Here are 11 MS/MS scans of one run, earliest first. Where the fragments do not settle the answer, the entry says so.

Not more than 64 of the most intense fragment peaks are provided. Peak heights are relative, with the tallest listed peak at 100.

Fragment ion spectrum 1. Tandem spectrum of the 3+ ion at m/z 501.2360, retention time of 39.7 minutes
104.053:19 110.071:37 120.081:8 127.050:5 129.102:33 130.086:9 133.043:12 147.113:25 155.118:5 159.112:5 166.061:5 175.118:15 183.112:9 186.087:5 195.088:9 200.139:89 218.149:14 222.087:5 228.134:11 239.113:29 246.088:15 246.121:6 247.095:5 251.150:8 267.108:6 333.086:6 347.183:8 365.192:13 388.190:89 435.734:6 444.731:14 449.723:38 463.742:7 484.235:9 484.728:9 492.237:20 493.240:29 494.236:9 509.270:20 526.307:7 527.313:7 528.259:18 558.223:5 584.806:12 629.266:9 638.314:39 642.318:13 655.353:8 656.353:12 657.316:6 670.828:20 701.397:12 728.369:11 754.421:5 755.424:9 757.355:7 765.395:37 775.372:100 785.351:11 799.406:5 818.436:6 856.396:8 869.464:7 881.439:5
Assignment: C[Carbamidomethyl]GDIELDRETHR at M+1 0.90
Calculated monoisotopic mass: 1499.6787 Da
Matched intensity: 13%
Backbone bonds with an ion: 6 of 11
Peak labels: 110.071 = imm. H, 670.828 = y11²⁺, 528.259 = y8²⁺, 175.118 = y1, 642.318 = y10²⁺, 584.806 = y9²⁺, 133.043 = a1, 463.742 = y7²⁺, 333.086 = b3

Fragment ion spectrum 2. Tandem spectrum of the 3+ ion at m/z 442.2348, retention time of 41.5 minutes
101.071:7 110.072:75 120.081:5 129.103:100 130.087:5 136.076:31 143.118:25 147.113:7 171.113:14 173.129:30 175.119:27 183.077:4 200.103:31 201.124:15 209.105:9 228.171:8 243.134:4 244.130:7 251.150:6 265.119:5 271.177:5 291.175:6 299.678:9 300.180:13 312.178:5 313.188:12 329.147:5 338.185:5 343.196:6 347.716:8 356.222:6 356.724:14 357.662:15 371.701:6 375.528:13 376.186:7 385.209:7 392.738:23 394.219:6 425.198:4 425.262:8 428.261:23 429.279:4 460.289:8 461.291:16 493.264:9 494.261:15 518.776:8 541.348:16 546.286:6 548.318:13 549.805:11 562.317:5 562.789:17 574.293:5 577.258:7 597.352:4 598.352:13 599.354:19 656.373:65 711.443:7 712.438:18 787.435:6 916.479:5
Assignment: TVHAEAGPHLHR 0.99
Calculated monoisotopic mass: 1323.6796 Da
Matched intensity: 26%
Backbone bonds with an ion: 8 of 11
Peak labels: 110.072 = imm. H, 173.129 = a2, 175.119 = y1, 562.789 = y10²⁺, 494.261 = y9²⁺, 201.124 = b2, 375.528 = y10³⁺, 425.262 = y3, 394.219 = y7²⁺, 787.435 = y7, 338.185 = b3, 329.147 = int. AEAG, 562.317 = y4, 916.479 = y8, 312.178 = y2

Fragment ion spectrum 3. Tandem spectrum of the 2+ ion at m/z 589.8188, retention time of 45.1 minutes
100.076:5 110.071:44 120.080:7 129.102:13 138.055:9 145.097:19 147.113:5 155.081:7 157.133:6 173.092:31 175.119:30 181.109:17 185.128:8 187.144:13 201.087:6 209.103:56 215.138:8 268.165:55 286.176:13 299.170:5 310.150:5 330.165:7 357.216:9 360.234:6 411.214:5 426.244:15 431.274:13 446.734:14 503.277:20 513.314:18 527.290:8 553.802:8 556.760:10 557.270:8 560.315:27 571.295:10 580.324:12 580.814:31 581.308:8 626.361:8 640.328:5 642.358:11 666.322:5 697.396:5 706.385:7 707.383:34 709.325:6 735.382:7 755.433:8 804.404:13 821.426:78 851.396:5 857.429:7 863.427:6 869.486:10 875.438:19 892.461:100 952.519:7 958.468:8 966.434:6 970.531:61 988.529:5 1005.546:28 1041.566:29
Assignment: ATIANFEAGKR at M+1 0.99
Calculated monoisotopic mass: 1176.6251 Da
Matched intensity: 53%
Backbone bonds with an ion: 9 of 10
Peak labels: 892.461 = y8, 821.426 = y7, 268.165 = b3-H2O, 707.383 = y6, 173.092 = b2, 175.119 = y1, 1005.546 = y9, 560.315 = y5, 503.277 = y9²⁺, 145.097 = a2, 446.734 = y8²⁺, 286.176 = b3, 804.404 = y7-NH3, 187.144 = int. TI-CO, 431.274 = y4, 357.216 = b4, 553.802 = y10²⁺, 185.128 = int. IA, 215.138 = int. TI, 120.080 = imm. F, 155.081 = b2-H2O, 157.133 = int. IA-CO, 201.087 = int. EA, 360.234 = y3, 299.170 = int. IAN, 411.214 = y7²⁺, 988.529 = y9-NH3

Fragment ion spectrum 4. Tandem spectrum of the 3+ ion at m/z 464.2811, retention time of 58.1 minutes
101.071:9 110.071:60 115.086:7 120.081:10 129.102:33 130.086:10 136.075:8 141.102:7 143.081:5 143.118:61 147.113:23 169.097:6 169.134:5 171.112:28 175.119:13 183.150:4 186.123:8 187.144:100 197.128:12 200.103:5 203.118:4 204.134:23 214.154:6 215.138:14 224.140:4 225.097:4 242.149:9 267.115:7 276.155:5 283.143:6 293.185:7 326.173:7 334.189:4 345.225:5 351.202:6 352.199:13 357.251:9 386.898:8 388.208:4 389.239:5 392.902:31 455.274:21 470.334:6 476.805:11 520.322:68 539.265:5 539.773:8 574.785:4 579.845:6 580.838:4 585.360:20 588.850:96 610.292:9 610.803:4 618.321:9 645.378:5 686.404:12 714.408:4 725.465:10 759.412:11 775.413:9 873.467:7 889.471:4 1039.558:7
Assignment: TIHSARPGLIIGR 0.99
Calculated monoisotopic mass: 1389.8205 Da
Matched intensity: 57%
Backbone bonds with an ion: 6 of 12
Peak labels: 187.144 = a2, 588.850 = y11²⁺, 520.322 = y10²⁺, 143.118 = int. GL-CO, 110.071 = imm. H, 392.902 = y11³⁺, 171.112 = int. GL, 215.138 = b2, 175.119 = y1, 352.199 = b3, 197.128 = b2-H2O, 476.805 = y9²⁺, 725.465 = y7, 579.845 = y11-H2O²⁺, 345.225 = y3, 225.097 = int. HS, 334.189 = b3-H2O

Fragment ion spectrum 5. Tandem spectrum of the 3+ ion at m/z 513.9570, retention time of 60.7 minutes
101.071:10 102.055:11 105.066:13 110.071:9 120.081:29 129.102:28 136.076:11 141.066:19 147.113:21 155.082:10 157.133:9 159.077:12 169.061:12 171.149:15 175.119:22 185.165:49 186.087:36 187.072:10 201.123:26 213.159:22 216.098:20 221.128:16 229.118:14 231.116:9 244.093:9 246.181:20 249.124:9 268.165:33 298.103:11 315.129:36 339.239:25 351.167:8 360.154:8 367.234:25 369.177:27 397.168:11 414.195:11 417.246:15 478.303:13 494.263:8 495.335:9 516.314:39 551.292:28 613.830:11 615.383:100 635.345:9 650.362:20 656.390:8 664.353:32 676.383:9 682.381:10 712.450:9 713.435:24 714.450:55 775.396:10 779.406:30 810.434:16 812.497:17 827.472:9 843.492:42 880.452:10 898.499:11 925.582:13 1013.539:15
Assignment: VLTGGVDAN[Deamidated]ALQRPK 0.60; or VLTGGVDANALQ[Deamidated]RPK 0.15
Peak labels for the leading candidate: 185.165 = a2, 664.353 = y13²⁺, 129.102 = y1-H2O, 213.159 = b2, 147.113 = y1, 810.434 = y7-NH3, 1013.539 = y9, 613.830 = y12²⁺, 898.499 = y8, 101.071 = imm. Q, 712.450 = y6, 827.472 = y7

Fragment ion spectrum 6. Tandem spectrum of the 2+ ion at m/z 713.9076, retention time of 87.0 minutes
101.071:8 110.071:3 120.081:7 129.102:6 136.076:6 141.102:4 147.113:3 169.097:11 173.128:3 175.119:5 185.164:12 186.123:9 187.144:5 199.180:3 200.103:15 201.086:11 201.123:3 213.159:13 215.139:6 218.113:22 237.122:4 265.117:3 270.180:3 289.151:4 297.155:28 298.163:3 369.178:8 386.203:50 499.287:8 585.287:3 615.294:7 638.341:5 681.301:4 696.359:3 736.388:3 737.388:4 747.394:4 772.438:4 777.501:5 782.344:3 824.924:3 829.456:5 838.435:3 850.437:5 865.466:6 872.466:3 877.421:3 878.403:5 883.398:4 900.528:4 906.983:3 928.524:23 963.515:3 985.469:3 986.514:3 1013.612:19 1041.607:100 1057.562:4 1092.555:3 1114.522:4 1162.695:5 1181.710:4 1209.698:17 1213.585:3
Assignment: YTPRPTLVLPAQA 0.99
Calculated monoisotopic mass: 1425.7980 Da
Matched intensity: 72%
Backbone bonds with an ion: 6 of 12
Peak labels: 1041.607 = b9, 386.203 = y4, 297.155 = int. PAQ, 928.524 = b8, 218.113 = y2, 1013.612 = a9, 1209.698 = b11, 200.103 = y2-H2O, 213.159 = int. LV, 185.164 = int. LV-CO, 169.097 = int. PA, 201.086 = y2-NH3, 369.178 = y4-NH3, 499.287 = y5, 101.071 = imm. Q, 136.076 = imm. Y, 215.139 = int. TL, 1162.695 = y11, 187.144 = int. TL-CO, 829.456 = b7, 1181.710 = a11, 289.151 = y3, 141.102 = int. PA-CO, 237.122 = a2, 900.528 = a8, 265.117 = b2

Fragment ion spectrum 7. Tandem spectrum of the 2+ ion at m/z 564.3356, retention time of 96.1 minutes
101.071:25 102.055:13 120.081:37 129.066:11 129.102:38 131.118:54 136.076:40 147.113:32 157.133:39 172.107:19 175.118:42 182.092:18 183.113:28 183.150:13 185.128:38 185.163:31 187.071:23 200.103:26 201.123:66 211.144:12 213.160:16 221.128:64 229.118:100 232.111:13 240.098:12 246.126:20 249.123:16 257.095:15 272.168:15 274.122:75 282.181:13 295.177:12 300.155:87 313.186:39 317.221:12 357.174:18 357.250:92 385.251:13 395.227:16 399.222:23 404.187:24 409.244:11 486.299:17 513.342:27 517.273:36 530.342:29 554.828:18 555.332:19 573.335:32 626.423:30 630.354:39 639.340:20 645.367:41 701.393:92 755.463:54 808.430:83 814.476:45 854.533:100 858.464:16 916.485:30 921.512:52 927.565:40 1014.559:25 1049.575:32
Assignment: QALIALIGGDR at M+1 0.99
Calculated monoisotopic mass: 1125.6506 Da
Matched intensity: 23%
Backbone bonds with an ion: 7 of 10
Peak labels: 701.393 = y7, 814.476 = y8, 175.118 = y1, 927.565 = y9, 313.186 = b3, 630.354 = y6, 517.273 = y5, 200.103 = b2, 101.071 = a1, 404.187 = y4, 555.332 = parent-H2O²⁺ M+1, 172.107 = a2, 554.828 = parent-H2O²⁺, 182.092 = b2-H2O, 295.177 = b3-H2O, 409.244 = b4-NH3

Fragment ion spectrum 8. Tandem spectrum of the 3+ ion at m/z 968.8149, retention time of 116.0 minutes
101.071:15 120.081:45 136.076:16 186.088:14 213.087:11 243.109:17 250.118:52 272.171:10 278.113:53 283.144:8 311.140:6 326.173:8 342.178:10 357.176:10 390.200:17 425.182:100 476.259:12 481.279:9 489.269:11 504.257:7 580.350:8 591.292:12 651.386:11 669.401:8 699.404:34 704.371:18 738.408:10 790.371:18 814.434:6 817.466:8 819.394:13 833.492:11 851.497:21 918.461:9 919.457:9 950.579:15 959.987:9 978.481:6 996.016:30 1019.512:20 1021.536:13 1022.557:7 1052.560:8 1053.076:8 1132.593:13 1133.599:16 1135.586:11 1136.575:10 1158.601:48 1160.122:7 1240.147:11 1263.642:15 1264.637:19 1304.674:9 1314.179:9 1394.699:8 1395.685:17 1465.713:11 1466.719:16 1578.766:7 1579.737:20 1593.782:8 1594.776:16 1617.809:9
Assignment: NYFYPDLPQGYQISQFKDPIVGEGK at M+1 0.90
Calculated monoisotopic mass: 2902.4178 Da
Matched intensity: 49%
Backbone bonds with an ion: 10 of 24
Peak labels: 425.182 = b3, 278.113 = b2, 250.118 = a2, 1158.601 = y21²⁺, 120.081 = imm. F, 699.404 = y7, 996.016 = y18²⁺, 390.200 = y4, 136.076 = imm. Y, 101.071 = imm. Q, 186.088 = int. QG, 213.087 = int. PD, 1240.147 = y22²⁺, 489.269 = y5, 1304.674 = y12, 1052.560 = y19²⁺, 326.173 = int. PDL, 283.144 = int. YF-CO, 814.434 = y8, 311.140 = int. YF

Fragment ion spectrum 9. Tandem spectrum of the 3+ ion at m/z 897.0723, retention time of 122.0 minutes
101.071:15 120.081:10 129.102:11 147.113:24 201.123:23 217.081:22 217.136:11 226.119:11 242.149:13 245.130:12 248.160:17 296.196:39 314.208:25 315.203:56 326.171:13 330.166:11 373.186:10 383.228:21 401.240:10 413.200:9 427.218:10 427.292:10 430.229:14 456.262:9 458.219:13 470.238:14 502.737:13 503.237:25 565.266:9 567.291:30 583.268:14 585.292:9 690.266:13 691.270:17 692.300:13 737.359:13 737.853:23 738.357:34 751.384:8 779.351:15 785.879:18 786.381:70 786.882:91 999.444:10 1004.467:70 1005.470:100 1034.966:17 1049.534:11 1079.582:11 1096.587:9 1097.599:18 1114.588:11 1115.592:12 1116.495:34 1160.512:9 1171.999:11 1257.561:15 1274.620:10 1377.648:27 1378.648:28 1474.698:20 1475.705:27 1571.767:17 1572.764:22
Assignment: TDLQYADDDIPNQLSQIENMVTK with a calcium ion in place of two protons (+37.947 Da); the site is not settled 0.40
Peak labels: 1116.495 = y19²⁺, 147.113 = y1, 217.081 = b2, 1034.966 = y18²⁺, 248.160 = y2, 101.071 = imm. Q, 430.229 = a4, 458.219 = b4, 1171.999 = y20-NH3²⁺, 129.102 = y1-H2O, 330.166 = b3, 1049.534 = y9, 999.444 = y17²⁺, 751.384 = y13²⁺

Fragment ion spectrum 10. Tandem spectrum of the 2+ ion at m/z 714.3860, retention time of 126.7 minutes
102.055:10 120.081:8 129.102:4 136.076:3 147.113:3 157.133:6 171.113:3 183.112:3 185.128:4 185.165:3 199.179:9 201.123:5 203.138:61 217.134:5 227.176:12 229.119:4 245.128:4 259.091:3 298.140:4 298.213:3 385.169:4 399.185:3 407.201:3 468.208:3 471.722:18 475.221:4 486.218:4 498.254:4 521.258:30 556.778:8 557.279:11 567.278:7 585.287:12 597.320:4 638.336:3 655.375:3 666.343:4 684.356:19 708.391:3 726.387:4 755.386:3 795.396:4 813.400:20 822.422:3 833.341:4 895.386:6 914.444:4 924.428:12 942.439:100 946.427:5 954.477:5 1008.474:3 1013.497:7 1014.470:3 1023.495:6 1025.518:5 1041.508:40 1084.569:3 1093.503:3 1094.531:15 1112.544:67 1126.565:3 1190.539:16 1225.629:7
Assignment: SPAETVVEEVAILA 0.98
Calculated monoisotopic mass: 1426.7555 Da
Matched intensity: 70%
Backbone bonds with an ion: 9 of 13
Peak labels: 942.439 = b9, 1112.544 = b11, 203.138 = y2, 1041.508 = b10, 813.400 = b8, 684.356 = b7, 1094.531 = b11-H2O, 585.287 = b6, 227.176 = int. IL, 924.428 = b9-H2O, 102.055 = imm. E, 199.179 = int. IL-CO, 567.278 = b6-H2O, 1225.629 = b12, 1023.495 = b10-H2O, 201.123 = int. TV, 298.140 = int. PAE, 486.218 = b5, 229.119 = int. VE, 498.254 = int. PAETV, 385.169 = b4, 666.343 = b7-H2O, 185.128 = y2-H2O, 914.444 = a9, 597.320 = int. PAETVV, 259.091 = int. EE, 171.113 = int. VA, 298.213 = y3-H2O, 468.208 = b5-H2O, 399.185 = int. PAET, 183.112 = int. TV-H2O

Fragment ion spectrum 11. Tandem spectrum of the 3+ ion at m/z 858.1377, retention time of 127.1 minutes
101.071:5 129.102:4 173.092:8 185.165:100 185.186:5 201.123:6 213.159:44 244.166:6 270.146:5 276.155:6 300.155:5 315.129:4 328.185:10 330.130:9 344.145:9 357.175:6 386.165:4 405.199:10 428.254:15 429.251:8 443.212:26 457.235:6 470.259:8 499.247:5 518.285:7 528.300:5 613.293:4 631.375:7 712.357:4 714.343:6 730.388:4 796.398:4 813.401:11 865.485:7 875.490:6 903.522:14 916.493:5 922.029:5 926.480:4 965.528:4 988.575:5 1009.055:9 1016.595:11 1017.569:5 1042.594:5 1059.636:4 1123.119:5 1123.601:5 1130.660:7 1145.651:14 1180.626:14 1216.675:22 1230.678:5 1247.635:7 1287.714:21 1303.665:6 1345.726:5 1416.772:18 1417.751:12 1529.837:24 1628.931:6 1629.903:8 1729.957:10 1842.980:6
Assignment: IVDDLSSLTVLEAAELSK[Carbamidomethyl]LLEEK 0.75
Peak labels: 185.165 = a2, 213.159 = b2, 443.212 = b4, 1529.837 = y13, 1216.675 = y10, 1287.714 = y11, 1416.772 = y12, 903.522 = y7, 1145.651 = y9, 1180.626 = y21²⁺, 1016.595 = y8, 1729.957 = y15, 405.199 = y3, 328.185 = b3, 1009.055 = y18²⁺, 330.130 = int. VDD, 344.145 = int. DDL, 631.375 = y5, 865.485 = y15²⁺, 518.285 = y4, 276.155 = y2, 1628.931 = y14, 201.123 = int. LS, 922.029 = y16²⁺, 1123.119 = y20²⁺, 926.480 = b9-H2O, 129.102 = y1-H2O, 712.357 = b7-H2O, 965.528 = y17²⁺

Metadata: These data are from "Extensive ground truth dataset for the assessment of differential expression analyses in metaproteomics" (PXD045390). Digestion protease: trypsin. Instrument = Orbitrap Exploris 480; fragmentation = HCD.